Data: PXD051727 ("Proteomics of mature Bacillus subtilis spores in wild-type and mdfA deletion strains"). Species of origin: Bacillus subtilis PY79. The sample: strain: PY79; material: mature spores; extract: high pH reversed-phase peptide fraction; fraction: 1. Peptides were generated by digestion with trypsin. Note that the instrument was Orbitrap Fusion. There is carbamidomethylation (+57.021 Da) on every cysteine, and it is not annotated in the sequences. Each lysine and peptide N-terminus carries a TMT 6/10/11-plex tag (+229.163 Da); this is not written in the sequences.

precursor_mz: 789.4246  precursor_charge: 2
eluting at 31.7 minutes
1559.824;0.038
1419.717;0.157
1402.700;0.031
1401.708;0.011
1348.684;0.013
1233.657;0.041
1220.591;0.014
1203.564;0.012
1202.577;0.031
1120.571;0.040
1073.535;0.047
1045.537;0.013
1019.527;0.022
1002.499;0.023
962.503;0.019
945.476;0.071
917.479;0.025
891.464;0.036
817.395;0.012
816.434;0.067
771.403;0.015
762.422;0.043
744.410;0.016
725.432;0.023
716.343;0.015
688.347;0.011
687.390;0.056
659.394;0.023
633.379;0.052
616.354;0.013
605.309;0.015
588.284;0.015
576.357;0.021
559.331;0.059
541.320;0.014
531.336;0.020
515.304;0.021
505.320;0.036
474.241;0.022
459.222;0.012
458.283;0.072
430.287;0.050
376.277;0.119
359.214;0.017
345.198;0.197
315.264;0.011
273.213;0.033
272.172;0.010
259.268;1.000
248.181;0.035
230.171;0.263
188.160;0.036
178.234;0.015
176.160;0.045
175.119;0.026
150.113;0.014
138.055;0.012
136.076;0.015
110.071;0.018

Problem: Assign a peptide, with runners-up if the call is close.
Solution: {"DLTQEEQEK": "confident"}

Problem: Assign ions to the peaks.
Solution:
  230.171 whole tag
  345.198 b1
  376.277 y1
  458.283 b2
  945.476 b6
  816.434 b5
  559.331 b3
  687.390 b4
  633.379 y3
  430.287 a2
  1073.535 b7
  762.422 y4
  1233.657 y8
  1120.571 y7
  505.320 y2
  891.464 y5
  1202.577 b8
  917.479 a6
  1002.499 y6-NH3
  659.394 a4
  1019.527 y6
  531.336 a3
  744.410 y4-H2O
  541.320 b3-H2O
  616.354 y3-NH3
  1045.537 a7

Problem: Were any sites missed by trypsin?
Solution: None.

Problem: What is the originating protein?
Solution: Glutamate--tRNA ligase (gltX, P22250), residues 137 to 145.